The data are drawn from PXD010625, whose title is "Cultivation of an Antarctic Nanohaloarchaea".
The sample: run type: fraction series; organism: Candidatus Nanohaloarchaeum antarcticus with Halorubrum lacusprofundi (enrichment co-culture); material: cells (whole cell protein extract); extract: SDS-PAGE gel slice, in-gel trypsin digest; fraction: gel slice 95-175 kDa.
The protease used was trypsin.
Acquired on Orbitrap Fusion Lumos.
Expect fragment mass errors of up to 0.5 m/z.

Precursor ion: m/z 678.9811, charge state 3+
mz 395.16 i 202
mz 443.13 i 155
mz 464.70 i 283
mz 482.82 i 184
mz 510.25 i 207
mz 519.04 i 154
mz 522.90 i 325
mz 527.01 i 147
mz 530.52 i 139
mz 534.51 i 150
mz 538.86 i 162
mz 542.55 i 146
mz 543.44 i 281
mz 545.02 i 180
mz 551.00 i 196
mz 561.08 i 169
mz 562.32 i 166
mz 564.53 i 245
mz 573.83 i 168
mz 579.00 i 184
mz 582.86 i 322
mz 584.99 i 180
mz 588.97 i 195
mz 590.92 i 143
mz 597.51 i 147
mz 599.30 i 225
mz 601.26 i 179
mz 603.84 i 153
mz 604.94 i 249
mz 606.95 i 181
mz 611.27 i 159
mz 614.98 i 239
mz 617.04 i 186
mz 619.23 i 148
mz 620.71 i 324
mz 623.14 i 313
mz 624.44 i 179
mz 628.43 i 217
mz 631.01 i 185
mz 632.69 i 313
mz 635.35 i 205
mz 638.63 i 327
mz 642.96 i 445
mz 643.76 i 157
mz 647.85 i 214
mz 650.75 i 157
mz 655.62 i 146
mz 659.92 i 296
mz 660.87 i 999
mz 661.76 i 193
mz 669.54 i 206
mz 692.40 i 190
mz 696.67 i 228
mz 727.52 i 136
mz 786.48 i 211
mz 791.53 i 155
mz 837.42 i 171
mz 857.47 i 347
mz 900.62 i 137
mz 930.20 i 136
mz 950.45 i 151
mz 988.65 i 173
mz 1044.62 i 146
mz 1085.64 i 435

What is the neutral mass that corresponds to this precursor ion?
The neutral mass is 2033.921 Da, from (m/z − 1.00728) × 3.

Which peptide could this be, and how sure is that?
* MLYDNAELPMAYLDGYR [99%]

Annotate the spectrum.
y3 395.16, y4 510.25, y9++ 543.44, b5-H2O 619.23, y5 623.14, y6 786.48, b7 837.42, y7 857.47, b8 950.45, y9 1085.64